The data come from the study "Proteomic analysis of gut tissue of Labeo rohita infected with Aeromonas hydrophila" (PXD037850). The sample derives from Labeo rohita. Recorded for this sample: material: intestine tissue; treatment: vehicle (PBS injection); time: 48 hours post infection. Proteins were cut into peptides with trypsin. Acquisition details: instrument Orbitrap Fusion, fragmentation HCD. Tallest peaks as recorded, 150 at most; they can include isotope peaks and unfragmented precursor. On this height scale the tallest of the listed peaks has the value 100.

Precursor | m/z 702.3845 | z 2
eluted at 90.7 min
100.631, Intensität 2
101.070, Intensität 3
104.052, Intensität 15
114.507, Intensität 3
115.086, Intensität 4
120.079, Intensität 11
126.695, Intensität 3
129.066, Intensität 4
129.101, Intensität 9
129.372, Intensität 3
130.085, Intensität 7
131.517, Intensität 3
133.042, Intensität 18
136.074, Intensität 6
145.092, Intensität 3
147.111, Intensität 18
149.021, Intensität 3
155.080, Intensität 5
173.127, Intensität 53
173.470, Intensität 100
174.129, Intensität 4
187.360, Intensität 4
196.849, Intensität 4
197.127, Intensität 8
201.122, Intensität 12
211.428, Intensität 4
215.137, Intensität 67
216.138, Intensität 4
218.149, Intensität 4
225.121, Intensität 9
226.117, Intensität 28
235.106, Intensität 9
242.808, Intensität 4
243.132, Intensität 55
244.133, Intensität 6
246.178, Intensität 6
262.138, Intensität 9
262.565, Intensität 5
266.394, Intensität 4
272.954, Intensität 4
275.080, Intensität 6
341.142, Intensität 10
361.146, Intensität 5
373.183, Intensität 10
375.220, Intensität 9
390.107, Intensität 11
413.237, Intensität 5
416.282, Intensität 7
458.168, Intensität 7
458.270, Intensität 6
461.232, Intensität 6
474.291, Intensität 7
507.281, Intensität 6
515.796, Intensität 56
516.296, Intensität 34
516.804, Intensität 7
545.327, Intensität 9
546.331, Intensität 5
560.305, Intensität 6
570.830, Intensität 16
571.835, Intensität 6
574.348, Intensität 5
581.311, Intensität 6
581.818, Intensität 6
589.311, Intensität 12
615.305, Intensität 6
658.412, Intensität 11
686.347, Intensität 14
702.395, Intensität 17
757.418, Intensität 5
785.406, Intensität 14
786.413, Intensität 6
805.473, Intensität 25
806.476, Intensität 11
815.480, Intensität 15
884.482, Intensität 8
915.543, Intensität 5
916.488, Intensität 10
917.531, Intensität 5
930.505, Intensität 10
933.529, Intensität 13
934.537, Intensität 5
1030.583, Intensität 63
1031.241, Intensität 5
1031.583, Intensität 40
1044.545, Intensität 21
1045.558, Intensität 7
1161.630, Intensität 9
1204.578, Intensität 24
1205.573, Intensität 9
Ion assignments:
- 215.137: a2
- 1030.583: y9
- 515.796: y9²⁺
- 243.132: b2
- 1031.583: y9 M+1
- 516.296: y9²⁺ M+1
- 226.117: PQ internal
- 805.473: y7
- 147.111: y1
- 104.052: Imm-M
- 686.347: PQFLEA internal
- 933.529: y8
- 806.476: y7 M+1
- 120.079: Imm-F
- 658.412: y6
- 373.183: PQF internal
- 129.101: y1-H2O
- 545.327: y5
- 225.121: b2-H2O
- 1161.630: y10
- 130.085: y1-NH3
- 416.282: y4
- 458.270: y8-H2O²⁺
- 581.311: y10²⁺
- 246.178: y2
- 615.305: PQFLE internal
- 461.232: FLEA internal
- 507.281: y9-NH3²⁺
- 244.133: b2 M+1
- 581.818: y10²⁺ M+1
- 934.537: y8 M+1
- 546.331: y5 M+1
- 413.237: LEAV internal
- 101.070: Imm-Q
Best match: EIMPQFLEAVVK (prob. 99%)
Mods: none
Elemental formula: C65H106N14O18S
Matched intensity: 51%
Cleavages seen: 9 of 11
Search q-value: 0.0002
From protein: 4-trimethylaminobutyraldehyde dehydrogenase (ROHU_014846, A0A498NRW6)
Position in protein: 313-324
Organism: Labeo rohita
Neutral mass: 1402.754 Da